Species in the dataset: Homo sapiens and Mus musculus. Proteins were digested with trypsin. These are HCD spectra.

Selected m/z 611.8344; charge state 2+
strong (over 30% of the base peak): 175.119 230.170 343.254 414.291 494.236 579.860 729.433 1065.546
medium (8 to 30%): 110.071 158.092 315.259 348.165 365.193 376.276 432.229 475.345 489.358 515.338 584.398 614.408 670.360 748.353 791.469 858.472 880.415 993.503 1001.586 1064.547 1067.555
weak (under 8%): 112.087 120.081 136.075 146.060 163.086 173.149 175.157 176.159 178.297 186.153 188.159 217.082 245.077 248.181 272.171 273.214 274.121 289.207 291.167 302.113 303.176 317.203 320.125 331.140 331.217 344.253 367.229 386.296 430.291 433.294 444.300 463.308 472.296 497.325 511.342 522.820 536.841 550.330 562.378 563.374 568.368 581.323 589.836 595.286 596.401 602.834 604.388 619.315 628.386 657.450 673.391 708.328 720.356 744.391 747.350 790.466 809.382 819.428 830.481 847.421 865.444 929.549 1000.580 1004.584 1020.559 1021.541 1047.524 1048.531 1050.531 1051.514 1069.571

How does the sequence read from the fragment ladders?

The precursor m/z of 611.8344 at charge 2+ translates to a neutral mass of 1221.654 Da.

y ladder as read from the C-terminus, with water plus a proton (19.018) as the base:
y1 175.119: +156.101 = R
y2 365.193: +190.074 = W(+3.99)
y3 494.236: +129.043 = E
y5 708.328: +214.092 = tentatively D + V, order unknown
y6 809.382: +101.054 = T
y7 880.415: +71.033 = A
Last y ion to MH+: 342.25 = L/I with the terminal +229.16

b series from the N-terminal end, starting value H+ (1.007):
b1 343.254: +342.247 = L/I with the terminal +229.16
b2 414.291: +71.037 = A
b3 515.338: +101.047 = T
b4 614.408: +99.070 = V
b5 729.433: +115.025 = D
b6 858.472: +129.039 = E
Mass difference, last b ion to MH+ minus H2O: 346.18 = a gap of unknown composition

Match: [TMT6plex]-LATVDEW[Trp->Kynurenin]R, calculated mass 1221.656 Da. Caveat: nothing in these steps tells L from I.

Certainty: strong, 90%
Identified fragments: 112.087: immonium R-NH3; 158.092: y1-NH3; 175.119: y1; 230.170: intact tag; 315.259: a1; 343.254: b1; 348.165: y2-NH3; 365.193: y2; 386.296: a2; 414.291: b2; 494.236: y3; 497.325: b3-H2O; 515.338: b3; 596.401: b4-H2O; 602.834: precursor-H2O²⁺; 614.408: b4; 708.328: y5; 729.433: b5; 809.382: y6; 830.481: a6; 858.472: b6; 880.415: y7